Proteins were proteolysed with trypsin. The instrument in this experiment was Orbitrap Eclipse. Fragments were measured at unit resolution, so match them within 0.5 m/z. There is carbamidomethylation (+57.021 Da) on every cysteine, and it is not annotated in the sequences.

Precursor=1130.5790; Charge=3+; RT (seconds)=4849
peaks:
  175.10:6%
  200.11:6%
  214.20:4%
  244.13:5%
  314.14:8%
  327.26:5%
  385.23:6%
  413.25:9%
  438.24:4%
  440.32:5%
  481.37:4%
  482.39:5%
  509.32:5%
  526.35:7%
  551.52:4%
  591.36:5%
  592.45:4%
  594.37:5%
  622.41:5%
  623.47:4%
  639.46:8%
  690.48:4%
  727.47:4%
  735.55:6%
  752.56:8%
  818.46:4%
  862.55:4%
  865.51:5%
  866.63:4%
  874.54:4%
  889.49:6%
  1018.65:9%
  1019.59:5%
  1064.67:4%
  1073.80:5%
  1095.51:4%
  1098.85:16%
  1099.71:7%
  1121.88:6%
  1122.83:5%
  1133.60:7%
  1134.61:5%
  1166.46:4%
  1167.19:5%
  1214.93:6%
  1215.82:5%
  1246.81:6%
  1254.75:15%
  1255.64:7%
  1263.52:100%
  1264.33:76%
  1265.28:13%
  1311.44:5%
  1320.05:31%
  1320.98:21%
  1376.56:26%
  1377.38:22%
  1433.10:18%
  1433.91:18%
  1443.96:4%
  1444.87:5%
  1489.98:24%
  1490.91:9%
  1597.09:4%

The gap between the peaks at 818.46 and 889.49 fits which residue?
Gap 71.03: alanine (A), residue mass 71.04.

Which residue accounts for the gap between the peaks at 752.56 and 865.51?
gap=112.95; residue=leucine or isoleucine (L/I); residue mass=113.08

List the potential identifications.
AQNVLLLLPPRAPEETGESGALDEAQVSEAER, probability 0.99

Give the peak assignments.
y24^2 (1263.52), y25^2 (1320.05), y26^2 (1376.56), y27^2 (1433.10), b4 (413.25), y9 (1018.65), b6 (639.46), b3 (314.14), b7 (752.56), y10 (1133.60), b5 (526.35), y1 (175.10), y8 (889.49), a4 (385.23), b2 (200.11), b7-17 (735.55), y10 13C (1134.61), y5 (591.36), y9 13C (1019.59), b8 (865.51), b5-17 (509.32), b11 (1215.82), b6-17 (622.41), y6 (690.48), y7 (818.46), b28^2 (1443.96)